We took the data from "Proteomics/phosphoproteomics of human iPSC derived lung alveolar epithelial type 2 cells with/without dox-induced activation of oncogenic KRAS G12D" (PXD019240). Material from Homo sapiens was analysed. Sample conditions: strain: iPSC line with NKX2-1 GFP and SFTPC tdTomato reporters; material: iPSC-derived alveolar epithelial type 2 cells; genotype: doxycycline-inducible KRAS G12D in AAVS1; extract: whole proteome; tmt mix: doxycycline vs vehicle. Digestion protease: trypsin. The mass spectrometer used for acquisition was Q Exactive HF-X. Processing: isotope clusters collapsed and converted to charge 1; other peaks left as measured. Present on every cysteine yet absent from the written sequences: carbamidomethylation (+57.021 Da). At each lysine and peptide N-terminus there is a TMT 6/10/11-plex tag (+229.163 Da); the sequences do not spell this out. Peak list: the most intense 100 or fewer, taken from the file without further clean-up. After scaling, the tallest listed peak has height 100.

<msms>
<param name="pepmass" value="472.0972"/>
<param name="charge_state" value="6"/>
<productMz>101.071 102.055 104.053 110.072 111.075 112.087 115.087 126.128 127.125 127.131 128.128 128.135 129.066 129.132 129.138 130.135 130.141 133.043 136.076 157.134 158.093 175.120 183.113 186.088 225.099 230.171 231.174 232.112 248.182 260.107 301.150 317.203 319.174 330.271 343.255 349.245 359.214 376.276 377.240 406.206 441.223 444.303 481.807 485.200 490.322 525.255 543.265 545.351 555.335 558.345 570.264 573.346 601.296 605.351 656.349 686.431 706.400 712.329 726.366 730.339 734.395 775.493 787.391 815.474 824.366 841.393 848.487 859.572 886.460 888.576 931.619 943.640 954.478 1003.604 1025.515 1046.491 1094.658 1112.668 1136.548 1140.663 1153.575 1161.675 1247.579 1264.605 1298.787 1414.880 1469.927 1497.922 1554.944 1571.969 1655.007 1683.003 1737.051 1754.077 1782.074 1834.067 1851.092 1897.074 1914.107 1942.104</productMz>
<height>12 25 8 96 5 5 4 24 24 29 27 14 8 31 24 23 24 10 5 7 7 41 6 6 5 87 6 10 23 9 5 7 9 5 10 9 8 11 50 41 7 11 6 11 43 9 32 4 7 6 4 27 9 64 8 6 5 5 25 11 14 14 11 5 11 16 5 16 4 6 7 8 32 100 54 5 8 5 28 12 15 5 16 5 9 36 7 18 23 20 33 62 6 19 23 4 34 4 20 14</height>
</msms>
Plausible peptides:
1. KMGIDHKGQVCVMIHSGSR [0.99]
Chemical formula: C112[13C]12H210N33[15N]3O32S3 | Bonds covered: 15 of 18 | Species: Homo sapiens
Peak labels:
101.071 → imm(Q)
104.053 → imm(M)
110.072 → imm(H)
111.075 → imm(H) iso1
112.087 → imm(R-NH3)
126.128 → tag reporter
127.125 → tag reporter
127.131 → tag reporter
128.128 → tag reporter
128.135 → tag reporter
129.132 → tag reporter
129.138 → tag reporter
130.135 → tag reporter
130.141 → tag reporter
133.043 → imm(C(cam))
158.093 → y(1)-NH3
175.120 → y(1)
230.171 → intact tag
231.174 → intact tag iso1
319.174 → y(3)
406.206 → y(4)
525.255 → y(5)-H2O
543.265 → y(5)
656.349 → y(6)
775.493 → b(3)
787.391 → y(7)
886.460 → y(8)
888.576 → b(4)
1003.604 → b(5)
1046.491 → y(9)
1112.668 → a(6)
1140.663 → b(6)
1469.927 → a(7)
1497.922 → b(7)
1554.944 → b(8)
1655.007 → a(9)
1683.003 → b(9)
1754.077 → a(10)
1782.074 → b(10)
1914.107 → a(11)
1942.104 → b(11)